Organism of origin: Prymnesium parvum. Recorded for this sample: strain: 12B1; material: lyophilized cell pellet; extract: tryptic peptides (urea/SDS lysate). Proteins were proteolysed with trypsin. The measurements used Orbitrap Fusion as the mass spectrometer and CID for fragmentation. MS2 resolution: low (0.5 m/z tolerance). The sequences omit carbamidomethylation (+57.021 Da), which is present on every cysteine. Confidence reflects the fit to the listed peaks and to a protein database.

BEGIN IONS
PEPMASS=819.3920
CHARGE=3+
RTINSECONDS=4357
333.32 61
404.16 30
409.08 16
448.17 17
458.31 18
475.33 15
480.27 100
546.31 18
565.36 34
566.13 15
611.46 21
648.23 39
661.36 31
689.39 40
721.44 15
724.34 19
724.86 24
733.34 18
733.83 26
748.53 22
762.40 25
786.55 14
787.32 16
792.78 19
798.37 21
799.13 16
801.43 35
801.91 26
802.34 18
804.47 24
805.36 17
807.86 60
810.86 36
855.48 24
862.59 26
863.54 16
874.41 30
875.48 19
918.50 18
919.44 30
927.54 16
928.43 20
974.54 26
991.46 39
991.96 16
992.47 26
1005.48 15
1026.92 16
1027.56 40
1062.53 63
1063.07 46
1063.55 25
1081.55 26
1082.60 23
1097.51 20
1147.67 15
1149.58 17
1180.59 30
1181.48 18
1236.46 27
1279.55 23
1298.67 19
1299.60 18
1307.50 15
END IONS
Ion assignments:
* 333.32 = y3
* 404.16 = y4
* 458.31 = y5-NH3
* 475.33 = y5
* 546.31 = y6
* 565.36 = b5
* 661.36 = y7
* 733.83 = b14++
* 748.53 = y8
* 798.37 = b15++
* 862.59 = y9
* 863.54 = y9 isotope
* 874.41 = b8
* 875.48 = b8 isotope
* 974.54 = y10-NH3
* 991.46 = y10
* 1005.48 = b9
* 1026.92 = b20++
* 1062.53 = y11
* 1149.58 = y12
* 1236.46 = y13
* 1307.50 = b12
Candidate peptides: {"HNAELPVLMQSSSAENSDAAASVK": "99%"}
Modifications: none | Chemical formula: C101H166N30O39S | Calculated monoisotopic mass: 2455.1649 Da | Precursor error: -4.4 ppm | Cleavages seen: 14 of 23 | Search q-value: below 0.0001